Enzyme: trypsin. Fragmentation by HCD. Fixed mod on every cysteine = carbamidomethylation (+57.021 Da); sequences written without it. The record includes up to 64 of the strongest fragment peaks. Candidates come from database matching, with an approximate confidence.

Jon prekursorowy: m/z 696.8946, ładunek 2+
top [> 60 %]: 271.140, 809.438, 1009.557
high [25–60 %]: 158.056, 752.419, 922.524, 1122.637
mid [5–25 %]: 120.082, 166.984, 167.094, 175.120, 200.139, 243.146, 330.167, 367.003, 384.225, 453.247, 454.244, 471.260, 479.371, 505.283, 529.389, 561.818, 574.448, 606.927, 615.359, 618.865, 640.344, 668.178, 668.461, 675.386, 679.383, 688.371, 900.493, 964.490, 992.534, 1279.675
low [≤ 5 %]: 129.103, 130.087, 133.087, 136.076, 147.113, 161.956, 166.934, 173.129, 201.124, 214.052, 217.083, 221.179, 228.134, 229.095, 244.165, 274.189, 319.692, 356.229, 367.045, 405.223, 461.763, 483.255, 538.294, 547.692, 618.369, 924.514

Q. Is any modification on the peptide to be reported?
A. Yes, the peptide has carbamylation on the N-terminus.

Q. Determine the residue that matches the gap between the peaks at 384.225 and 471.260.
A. They sit 87.035 apart, and that matches serine (S) (residue mass 87.032).

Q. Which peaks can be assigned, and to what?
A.
y1	175.120
y2	274.189
y5	615.359
y6	752.419
y7	809.438
y7++	405.223
y8	922.524
y8++	461.763
y9	1009.557
y9++	505.283
y10	1122.637
y10++	561.818
y11++	618.369
b1	158.056
b2	271.140
b3	384.225
b4	471.260
y9-NH3	992.534
b4-H2O	453.247
a2	243.146
a3	356.229
p-NH3++	688.371
internal LS-CO	173.129
internal NI-CO	200.139
internal LS	201.124
internal NI	228.134
internal NN	229.095
y11++ isotope	618.865

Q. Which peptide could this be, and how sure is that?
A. [+43.0058]-NLLSLGHNNIVR, almost certain, 99%